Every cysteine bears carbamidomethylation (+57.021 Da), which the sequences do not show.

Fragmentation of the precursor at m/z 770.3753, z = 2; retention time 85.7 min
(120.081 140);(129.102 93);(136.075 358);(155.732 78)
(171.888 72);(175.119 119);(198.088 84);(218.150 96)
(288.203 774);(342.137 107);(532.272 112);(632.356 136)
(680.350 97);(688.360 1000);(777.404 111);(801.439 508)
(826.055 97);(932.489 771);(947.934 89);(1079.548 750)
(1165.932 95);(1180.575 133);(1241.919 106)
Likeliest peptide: SGNTTFMIGVEDIR (very high, 99%)
Modifications: none
Formula: C65H106N18O23S
Calculated mass: 1538.7399 Da
Precursor mass error: -2.5 ppm
Share of listed intensity explained: 72%
Species: Bacillus subtilis
Order not shown by the fragments: S1-T5, G9-V10, E11-D12
Annotation:
m/z 175.12: y(1) +R
m/z 288.20: y(2) +I
m/z 532.27: y(4) +ED
m/z 688.36: y(6) +GV
m/z 801.44: y(7) +I
m/z 932.49: y(8) +M
m/z 1079.55: y(9) +F
m/z 342.14: b(4)-H2O
m/z 120.08: immonium F

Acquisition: The study's record names Escherichia coli and Bacillus subtilis subsp. subtilis 6051-HGW. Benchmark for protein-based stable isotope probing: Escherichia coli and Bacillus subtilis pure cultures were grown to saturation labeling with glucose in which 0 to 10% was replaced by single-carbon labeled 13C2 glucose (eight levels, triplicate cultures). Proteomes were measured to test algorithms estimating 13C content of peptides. Conditions of this sample: strain: ATCC 6051; material: cells; medium: Bacillus minimal medium with glucose; treatment: glucose-2-13C labeling; dose: 0% 13C2 glucose (natural abundance). The digest was prepared with trypsin. The instrument in this experiment was Q Exactive Plus; ions were fragmented by HCD.